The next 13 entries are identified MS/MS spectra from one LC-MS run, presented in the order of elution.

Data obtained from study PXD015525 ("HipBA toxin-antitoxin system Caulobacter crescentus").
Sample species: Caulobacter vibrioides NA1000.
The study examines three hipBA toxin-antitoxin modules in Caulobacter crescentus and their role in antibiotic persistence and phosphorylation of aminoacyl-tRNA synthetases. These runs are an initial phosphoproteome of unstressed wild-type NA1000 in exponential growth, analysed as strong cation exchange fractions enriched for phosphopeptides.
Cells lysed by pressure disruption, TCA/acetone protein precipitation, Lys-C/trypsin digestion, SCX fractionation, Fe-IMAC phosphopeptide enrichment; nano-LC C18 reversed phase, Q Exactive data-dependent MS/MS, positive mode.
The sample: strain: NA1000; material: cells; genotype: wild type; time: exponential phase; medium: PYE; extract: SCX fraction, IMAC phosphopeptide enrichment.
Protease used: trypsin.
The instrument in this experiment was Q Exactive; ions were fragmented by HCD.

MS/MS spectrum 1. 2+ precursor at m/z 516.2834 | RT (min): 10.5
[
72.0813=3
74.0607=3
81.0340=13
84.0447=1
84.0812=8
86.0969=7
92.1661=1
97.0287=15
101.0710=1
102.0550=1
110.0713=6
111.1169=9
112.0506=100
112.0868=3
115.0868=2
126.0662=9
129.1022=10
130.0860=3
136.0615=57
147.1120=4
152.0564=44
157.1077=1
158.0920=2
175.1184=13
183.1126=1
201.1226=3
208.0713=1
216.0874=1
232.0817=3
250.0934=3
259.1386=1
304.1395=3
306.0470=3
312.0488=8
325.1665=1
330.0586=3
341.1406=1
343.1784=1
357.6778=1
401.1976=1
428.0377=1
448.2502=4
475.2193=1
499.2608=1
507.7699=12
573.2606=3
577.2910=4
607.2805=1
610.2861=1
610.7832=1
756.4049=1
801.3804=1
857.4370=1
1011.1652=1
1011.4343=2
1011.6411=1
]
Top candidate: RGAGLETATR (confidence 0.90)
Error: +0.3 ppm
Matched intensity: 15%
From protein: Probable cytosol aminopeptidase (pepA, A0A0H3C759)
Order not shown by the fragments: R1-L5
Peak identities:
ion	m/z
imm T	74.0607
imm E-H2O	84.0447
imm L/I	86.0969
imm E	102.0550
imm R-NH3	112.0868
y1-H2O	157.1077
y1-NH3	158.0920
y1	175.1184
y2-NH3	259.1386
b4-NH3	325.1665
b7²⁺	343.1784
y4	448.2502
p-NH3²⁺	507.7699
y5	577.2910
b8	756.4049
b9	857.4370

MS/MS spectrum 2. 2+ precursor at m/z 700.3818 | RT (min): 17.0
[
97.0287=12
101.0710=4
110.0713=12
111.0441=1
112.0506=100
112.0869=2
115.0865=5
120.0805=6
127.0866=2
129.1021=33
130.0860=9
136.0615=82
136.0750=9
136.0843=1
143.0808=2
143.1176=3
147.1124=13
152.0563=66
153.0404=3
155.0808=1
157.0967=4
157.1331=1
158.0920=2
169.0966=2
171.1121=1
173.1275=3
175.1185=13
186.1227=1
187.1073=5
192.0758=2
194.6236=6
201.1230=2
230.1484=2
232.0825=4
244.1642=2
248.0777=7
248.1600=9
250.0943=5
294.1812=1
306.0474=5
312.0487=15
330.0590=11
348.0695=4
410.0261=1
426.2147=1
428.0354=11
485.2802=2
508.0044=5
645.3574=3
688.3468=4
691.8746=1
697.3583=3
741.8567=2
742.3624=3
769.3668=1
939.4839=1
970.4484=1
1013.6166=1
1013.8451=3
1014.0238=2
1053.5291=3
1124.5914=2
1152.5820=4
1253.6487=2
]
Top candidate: NRITPDIEGGVTK (confidence 0.90)
Error: +1.7 ppm
Matched intensity: 15%
From protein: Aconitate hydratase (acnA, A0A0H3CE29)
Order not shown by the fragments: N1-T4, P5-D6, I7-E8
Peak identities:
ion	m/z
imm R-NH3	112.0869
y1-H2O	129.1021
y1-NH3	130.0860
y1	147.1124
y2-H2O	230.1484
y2	248.1600
b4	485.2802
b6	697.3583
b8	939.4839
b10	1053.5291
b11	1152.5820
b12	1253.6487

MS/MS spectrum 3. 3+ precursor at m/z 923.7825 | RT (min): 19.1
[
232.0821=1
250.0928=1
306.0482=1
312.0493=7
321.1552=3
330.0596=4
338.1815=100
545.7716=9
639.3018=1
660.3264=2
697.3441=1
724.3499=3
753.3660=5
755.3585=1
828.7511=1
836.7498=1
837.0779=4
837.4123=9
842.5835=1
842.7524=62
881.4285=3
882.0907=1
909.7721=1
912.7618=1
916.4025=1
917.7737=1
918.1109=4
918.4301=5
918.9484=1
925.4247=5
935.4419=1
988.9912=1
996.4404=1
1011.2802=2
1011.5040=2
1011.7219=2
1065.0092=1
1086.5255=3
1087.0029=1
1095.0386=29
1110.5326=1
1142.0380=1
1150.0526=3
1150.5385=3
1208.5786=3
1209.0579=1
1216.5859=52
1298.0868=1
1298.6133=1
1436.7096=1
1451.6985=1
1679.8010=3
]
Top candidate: GADPIGNGQLNREELDRAQANPDYR (confidence 0.90)
Error: +1.1 ppm
Matched intensity: 69%
From protein: Conserved hypothetical cytosolic protein (CCNA_03401, A0A0H3CET9)
Order not shown by the fragments: G1-D3, P4-E13, L15-D16, R17-N21, P22-D23
Peak identities:
ion	m/z
y2-NH3	321.1552
y2	338.1815
y9²⁺	545.7716
y12²⁺	724.3499
y22³⁺	842.7524
p-H2O³⁺	917.7737
p-NH3³⁺	918.1109
b21²⁺	1110.5326
b22-H2O²⁺	1150.0526
b22-NH3²⁺	1150.5385
b23²⁺	1216.5859
b24²⁺	1298.0868
b14	1451.6985
b16	1679.8010

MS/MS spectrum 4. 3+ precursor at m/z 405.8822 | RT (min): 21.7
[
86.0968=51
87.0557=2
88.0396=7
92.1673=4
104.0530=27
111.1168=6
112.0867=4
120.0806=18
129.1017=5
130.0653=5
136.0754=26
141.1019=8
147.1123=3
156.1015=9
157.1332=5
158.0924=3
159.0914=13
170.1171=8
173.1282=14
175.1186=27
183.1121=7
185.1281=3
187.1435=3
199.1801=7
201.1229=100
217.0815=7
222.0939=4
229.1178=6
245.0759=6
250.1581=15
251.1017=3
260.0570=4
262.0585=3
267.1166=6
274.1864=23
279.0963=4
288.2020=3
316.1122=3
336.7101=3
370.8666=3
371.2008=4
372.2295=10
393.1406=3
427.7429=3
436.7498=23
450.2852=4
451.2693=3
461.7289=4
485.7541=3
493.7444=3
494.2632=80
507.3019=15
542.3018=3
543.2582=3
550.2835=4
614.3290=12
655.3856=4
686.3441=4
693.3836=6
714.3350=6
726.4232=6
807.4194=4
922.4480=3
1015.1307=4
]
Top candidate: DIDEALREVR (confidence 0.99)
Error: -0.6 ppm
Matched intensity: 57%
From protein: Signal recognition particle protein (srp, A0A0H3CCF4)
Order not shown by the fragments: D1-I2, L6-E8
Peak identities:
ion	m/z
imm L/I	86.0968
a1	88.0396
imm R-NH3	112.0867
int. AL-CO	157.1332
y1-NH3	158.0924
y1	175.1186
int. AL	185.1281
a2	201.1229
int. DE-CO	217.0815
b2	229.1178
int. DE	245.0759
y2	274.1864
int. DEA	316.1122
y5²⁺	336.7101
y6²⁺	372.2295
y7-H2O²⁺	427.7429
y7²⁺	436.7498
y8-NH3²⁺	485.7541
y8²⁺	494.2632
y4-NH3	542.3018
y5-NH3	655.3856
y6-NH3	726.4232

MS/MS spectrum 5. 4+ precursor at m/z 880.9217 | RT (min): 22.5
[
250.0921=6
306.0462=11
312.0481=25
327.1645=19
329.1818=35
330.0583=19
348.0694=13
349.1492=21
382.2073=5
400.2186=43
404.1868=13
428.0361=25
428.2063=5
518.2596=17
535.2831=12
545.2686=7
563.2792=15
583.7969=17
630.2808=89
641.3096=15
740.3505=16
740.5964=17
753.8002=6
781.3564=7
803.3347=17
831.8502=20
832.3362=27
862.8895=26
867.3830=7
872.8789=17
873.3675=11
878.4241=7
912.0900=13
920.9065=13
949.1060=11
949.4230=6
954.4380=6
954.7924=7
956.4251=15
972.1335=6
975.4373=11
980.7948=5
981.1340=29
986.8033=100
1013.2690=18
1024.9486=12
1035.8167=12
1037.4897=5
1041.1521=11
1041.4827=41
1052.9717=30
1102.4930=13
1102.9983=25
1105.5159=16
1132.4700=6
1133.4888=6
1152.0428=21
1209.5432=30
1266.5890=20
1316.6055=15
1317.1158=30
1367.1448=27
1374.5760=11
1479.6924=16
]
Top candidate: TLNAYPQTTIDVVGHADSSGPDDYNQTLSERR (confidence 0.90)
Error: +2.1 ppm
Matched intensity: 49%
From protein: Outer membrane protein (CCNA_00201, A0A0H3C5D4)
Order not shown by the fragments: T1-N3, T8-I10, G14-D17, S18-D22, Y24-N25, Q26-R32
Peak identities:
ion	m/z
int. PQT	327.1645
b3	329.1818
int. NAY	349.1492
b4-H2O	382.2073
b4	400.2186
a5	535.2831
b5-H2O	545.2686
b5	563.2792
y9²⁺	583.7969
y10²⁺	641.3096
y15²⁺	862.8895
y26³⁺	954.4380
y27³⁺	986.8033
y28³⁺	1041.1521
y28³⁺ M+1	1041.4827
y19²⁺	1052.9717
y20²⁺	1102.4930
y20²⁺ M+1	1102.9983
y21²⁺	1152.0428
y22²⁺	1209.5432
b25²⁺	1316.6055
b25²⁺ M+1	1317.1158
y25²⁺	1367.1448
y27²⁺	1479.6924

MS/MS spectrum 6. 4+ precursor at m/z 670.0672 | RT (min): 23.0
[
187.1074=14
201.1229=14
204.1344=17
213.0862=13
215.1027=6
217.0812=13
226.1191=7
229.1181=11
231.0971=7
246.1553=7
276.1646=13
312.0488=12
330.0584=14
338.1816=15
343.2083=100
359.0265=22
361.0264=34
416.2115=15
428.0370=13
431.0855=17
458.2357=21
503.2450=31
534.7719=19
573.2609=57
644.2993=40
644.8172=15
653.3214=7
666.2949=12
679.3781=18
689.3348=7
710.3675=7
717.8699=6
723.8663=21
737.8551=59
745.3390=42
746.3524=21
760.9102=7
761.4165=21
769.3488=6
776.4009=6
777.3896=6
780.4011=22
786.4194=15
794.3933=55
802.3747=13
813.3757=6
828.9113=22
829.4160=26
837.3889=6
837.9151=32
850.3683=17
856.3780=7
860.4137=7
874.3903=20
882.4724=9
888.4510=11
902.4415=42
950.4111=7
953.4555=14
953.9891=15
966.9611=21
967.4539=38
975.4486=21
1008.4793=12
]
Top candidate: TELRAERPDYGWLSEETADDPAR (confidence 0.99)
Error: -0.7 ppm
Matched intensity: 52%
From protein: 3'-phosphoadenosine-5'-phosphosulfate (PAPS) 3'-phosphatase family protein (CCNA_00310, A0A0H3C399)
Order not shown by the fragments: T1-E2, L3-D9, Y10-G11, A22-R23
Peak identities:
ion	m/z
int. LS	201.1229
b2-H2O	213.0862
int. SE	217.0812
b2	231.0971
y2	246.1553
y3	343.2083
y4	458.2357
b9²⁺	534.7719
y5	573.2609
y6	644.2993
b11²⁺	644.8172
b12²⁺	737.8551
y7	745.3390
b13²⁺	794.3933
b14-H2O²⁺	828.9113
b14-H2O²⁺ M+1	829.4160
b14²⁺	837.9151
y8-H2O	856.3780
y8	874.3903
b15²⁺	902.4415
b16²⁺	966.9611
b17-H2O²⁺	1008.4793

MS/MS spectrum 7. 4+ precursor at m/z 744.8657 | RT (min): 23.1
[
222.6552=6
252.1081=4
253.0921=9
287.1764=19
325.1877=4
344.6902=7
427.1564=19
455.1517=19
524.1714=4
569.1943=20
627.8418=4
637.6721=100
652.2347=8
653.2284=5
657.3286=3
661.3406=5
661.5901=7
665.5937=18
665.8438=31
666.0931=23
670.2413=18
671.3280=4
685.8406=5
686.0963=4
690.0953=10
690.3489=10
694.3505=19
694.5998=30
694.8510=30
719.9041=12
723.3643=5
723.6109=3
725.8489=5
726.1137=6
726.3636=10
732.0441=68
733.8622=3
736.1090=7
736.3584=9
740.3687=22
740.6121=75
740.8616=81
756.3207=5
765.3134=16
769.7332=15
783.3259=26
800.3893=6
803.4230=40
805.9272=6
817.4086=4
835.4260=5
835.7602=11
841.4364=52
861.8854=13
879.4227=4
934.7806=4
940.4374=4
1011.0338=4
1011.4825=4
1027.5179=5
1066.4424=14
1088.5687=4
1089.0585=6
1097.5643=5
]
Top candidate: SDDHNTIPADGSRGDIAPINIEDELRR (confidence 0.99)
Error: +0.1 ppm
Matched intensity: 86%
From protein: DNA gyrase subunit A (gyrA, A0A0H3C8L4)
Order not shown by the fragments: S1-D2, P8-D10, G11-R13, G14-D15, I16-A17, P18-I21, L25-R26
Peak identities:
ion	m/z
y3²⁺	222.6552
int. HN	252.1081
int. DH	253.0921
y4²⁺	287.1764
int. PIN	325.1877
y5²⁺	344.6902
a4	427.1564
b4	455.1517
b5	569.1943
y10²⁺	627.8418
y17³⁺	637.6721
b6-H2O	652.2347
y24⁴⁺	665.5937
y24⁴⁺ M+1	665.8438
y24⁴⁺ M+2	666.0931
b6	670.2413
y25⁴⁺	694.3505
y25⁴⁺ M+1	694.5998
y25⁴⁺ M+2	694.8510
y12²⁺	719.9041
y20³⁺	732.0441
p-H2O⁴⁺	740.3687
p-NH3⁴⁺	740.6121
p-NH3⁴⁺ M+1	740.8616
b7-H2O	765.3134
y21³⁺	769.7332
b7	783.3259
y6-NH3	800.3893
y22³⁺	803.4230
y14²⁺	805.9272
y6	817.4086
y23³⁺	841.4364
b17²⁺	861.8854
b26³⁺	934.7806
y8-NH3	1027.5179
b10	1066.4424
y20-NH3²⁺	1089.0585
y20²⁺	1097.5643

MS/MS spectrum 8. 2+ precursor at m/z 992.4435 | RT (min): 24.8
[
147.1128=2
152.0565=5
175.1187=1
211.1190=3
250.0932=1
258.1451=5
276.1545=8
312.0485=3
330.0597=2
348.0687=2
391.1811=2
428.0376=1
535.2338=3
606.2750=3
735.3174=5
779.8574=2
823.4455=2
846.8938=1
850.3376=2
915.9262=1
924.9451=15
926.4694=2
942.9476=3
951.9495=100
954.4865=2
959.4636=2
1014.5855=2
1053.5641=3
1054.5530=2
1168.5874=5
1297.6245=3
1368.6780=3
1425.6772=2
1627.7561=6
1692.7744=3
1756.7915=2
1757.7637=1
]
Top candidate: CRPIGTLM[+15.9949]M[+15.9949]VDEAGSDEK (confidence 0.90)
Error: -1.2 ppm
Matched intensity: 14%
From protein: Inorganic pyrophosphatase (ppa, Q9AC20)
Order not shown by the fragments: C1-V10, G14-S15
Peak identities:
ion	m/z
y1	147.1128
y2-H2O	258.1451
y2	276.1545
y3	391.1811
y5	535.2338
y6	606.2750
y7	735.3174
y8	850.3376

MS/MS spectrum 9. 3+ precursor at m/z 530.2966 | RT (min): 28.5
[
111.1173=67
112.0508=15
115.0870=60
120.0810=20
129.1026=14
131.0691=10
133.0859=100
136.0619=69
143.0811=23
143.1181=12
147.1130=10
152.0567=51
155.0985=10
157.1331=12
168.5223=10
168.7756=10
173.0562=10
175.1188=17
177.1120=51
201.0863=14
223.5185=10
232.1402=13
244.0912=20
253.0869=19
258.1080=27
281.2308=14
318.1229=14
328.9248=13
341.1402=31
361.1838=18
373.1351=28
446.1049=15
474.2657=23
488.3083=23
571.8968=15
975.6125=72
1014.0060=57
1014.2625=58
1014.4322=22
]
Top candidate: AADGAEVPIFVLMKK (confidence 0.90)
Error: -0.9 ppm
Matched intensity: 28%
From protein: Protease II PtrB (ptrB, A0A0H3C724)
Order not shown by the fragments: G4-V7, P8-K14
Peak identities:
ion	m/z
a2	115.0870
imm F	120.0810
y1-H2O	129.1026
b2	143.0811
y1	147.1130
int. ADG	244.0912
b3	258.1080
int. DGAE	373.1351
y8²⁺	488.3083
y8	975.6125

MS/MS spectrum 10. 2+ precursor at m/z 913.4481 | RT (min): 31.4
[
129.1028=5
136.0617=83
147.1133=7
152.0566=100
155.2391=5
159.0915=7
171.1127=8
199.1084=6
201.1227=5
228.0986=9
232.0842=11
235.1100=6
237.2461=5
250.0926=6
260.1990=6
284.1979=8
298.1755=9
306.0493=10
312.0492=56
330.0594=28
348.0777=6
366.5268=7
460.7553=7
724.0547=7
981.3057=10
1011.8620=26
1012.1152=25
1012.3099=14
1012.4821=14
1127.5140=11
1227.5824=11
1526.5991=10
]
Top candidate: TPVWDYDHLYEFLK (confidence 0.90)
Error: +5.1 ppm
Matched intensity: 11%
From protein: Cytochrome c2 (CCNA_03030, A0A0H3CC26)
Order not shown by the fragments: T1-P2, W4-L9, Y10-F12
Peak identities:
ion	m/z
y1-H2O	129.1028
y1	147.1133
imm W	159.0915
a2	171.1127
b2	199.1084
y2	260.1990
b3	298.1755
b9	1127.5140

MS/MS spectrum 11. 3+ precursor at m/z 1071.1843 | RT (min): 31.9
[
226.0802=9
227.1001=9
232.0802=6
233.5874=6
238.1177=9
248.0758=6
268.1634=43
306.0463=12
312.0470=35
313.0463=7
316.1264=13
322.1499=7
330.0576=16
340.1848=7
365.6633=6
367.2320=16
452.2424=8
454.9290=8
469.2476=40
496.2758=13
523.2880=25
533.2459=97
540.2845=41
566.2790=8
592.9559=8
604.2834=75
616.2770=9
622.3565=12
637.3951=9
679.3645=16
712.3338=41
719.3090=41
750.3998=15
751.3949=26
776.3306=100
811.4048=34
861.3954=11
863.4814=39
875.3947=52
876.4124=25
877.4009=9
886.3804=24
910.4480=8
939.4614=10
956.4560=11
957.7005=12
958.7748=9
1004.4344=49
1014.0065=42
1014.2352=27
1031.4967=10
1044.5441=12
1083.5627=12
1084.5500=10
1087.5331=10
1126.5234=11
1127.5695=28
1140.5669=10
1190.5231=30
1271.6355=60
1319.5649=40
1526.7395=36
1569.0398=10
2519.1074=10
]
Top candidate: LAPEPLEIGYGMPSAPVAVEWEVGDAPNM[+15.9949]R (confidence 0.90)
Error: -1.7 ppm
Matched intensity: 66%
From protein: Alkaline phosphatase (CCNA_01636, A0A0H3C7W8)
Order not shown by the fragments: L1-E7, G9-Y10, P13-A15, P16-V19, P27-N28, M29-R30
Peak identities:
ion	m/z
int. PE	227.1001
int. APV	268.1634
int. EW	316.1264
y2	322.1499
int. EPL	340.1848
int. PVAV	367.2320
y4-CH4SO	469.2476
int. PVAVE	496.2758
y4	533.2459
y5-CH4SO	540.2845
int. PEPLE	566.2790
y5	604.2834
int. PEPLEI	679.3645
y7-CH4SO	712.3338
y6	719.3090
b7	750.3998
y7	776.3306
y8-CH4SO	811.4048
b8	863.4814
y8	875.3947
y9	1004.4344
b10	1083.5627
y10-CH4SO	1126.5234
b11	1140.5669
y10	1190.5231
b12	1271.6355
y11	1319.5649
b15	1526.7395

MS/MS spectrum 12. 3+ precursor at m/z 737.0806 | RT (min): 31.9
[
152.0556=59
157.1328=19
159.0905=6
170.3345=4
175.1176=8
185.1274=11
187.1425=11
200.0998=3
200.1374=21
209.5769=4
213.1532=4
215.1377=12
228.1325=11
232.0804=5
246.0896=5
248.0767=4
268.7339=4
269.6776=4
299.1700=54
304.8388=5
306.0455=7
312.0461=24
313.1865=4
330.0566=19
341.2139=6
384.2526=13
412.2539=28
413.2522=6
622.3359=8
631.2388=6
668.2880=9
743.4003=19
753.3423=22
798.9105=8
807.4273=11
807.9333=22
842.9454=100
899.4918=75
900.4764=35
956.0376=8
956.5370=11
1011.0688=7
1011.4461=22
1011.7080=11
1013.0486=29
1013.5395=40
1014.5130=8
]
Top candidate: AINIIAQLEQEESARLLAAR (confidence 0.90)
Error: -1.2 ppm
Matched intensity: 54%
From protein: Large ribosomal subunit protein bL19 (rplS, P58167)
Order not shown by the fragments: A1-I2, L8-E9, Q10-A19
Peak identities:
ion	m/z
a2	157.1328
y1	175.1176
b2	185.1274
int. AQ	200.0998
int. IN-CO	200.1374
int. IN	228.1325
b3	299.1700
int. IAQ	313.1865
int. INI	341.2139
b4	412.2539
y4-NH3	413.2522
y11²⁺	622.3359
y13²⁺	743.4003
y14-NH3²⁺	798.9105
y14²⁺	807.4273
y15²⁺	842.9454
y16²⁺	899.4918
y17²⁺	956.0376
y17²⁺ M+1	956.5370
y18²⁺	1013.0486

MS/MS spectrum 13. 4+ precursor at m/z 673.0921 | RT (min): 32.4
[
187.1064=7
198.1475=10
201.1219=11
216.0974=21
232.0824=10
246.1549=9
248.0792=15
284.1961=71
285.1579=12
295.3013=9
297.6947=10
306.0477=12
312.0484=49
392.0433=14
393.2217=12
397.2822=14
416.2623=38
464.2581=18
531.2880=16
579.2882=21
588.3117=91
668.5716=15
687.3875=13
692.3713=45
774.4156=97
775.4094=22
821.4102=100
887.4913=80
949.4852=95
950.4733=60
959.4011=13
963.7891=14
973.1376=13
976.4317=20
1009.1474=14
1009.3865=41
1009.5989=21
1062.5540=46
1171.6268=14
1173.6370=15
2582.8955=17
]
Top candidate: SQIANFGEEAAVSDVGQVLSVGDGIAR (confidence 0.90)
Error: +1.4 ppm
Matched intensity: 35%
From protein: ATP synthase subunit alpha (atpA, B8H5I2)
Order not shown by the fragments: S1-Q2, I3-E9, A10-V15, G16-V18, G24-I25, A26-R27
Peak identities:
ion	m/z
b2	216.0974
y2	246.1549
int. VGQ	285.1579
y4	416.2623
y5	531.2880
y6	588.3117
y7	687.3875
y8	774.4156
y9	887.4913
b9-NH3	959.4011
b9	976.4317
y12	1171.6268